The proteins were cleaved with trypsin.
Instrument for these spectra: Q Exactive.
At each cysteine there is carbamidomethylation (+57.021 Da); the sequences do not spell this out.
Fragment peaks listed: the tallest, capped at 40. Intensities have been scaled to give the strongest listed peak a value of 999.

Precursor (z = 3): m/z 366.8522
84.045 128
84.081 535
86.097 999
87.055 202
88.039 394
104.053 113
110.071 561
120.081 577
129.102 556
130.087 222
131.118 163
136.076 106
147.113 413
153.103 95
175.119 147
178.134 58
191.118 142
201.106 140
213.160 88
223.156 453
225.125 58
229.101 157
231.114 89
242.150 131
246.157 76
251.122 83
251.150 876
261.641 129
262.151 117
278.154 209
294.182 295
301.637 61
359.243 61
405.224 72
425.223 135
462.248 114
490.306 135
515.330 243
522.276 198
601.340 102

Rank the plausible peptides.
HLPNDPMFK (confident)

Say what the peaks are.
147.113,y1
294.182,y2
425.223,y3
522.276,y4
261.641,y4++
251.122,y6+++
251.150,b2
462.248,b4
129.102,y1-H2O
130.087,y1-NH3
223.156,a2
201.106,int(PM-CO)
229.101,int(PM)
84.081,K-NH3 immonium
86.097,L/I immonium
87.055,N immonium
88.039,D immonium
104.053,M immonium
110.071,H immonium
120.081,F immonium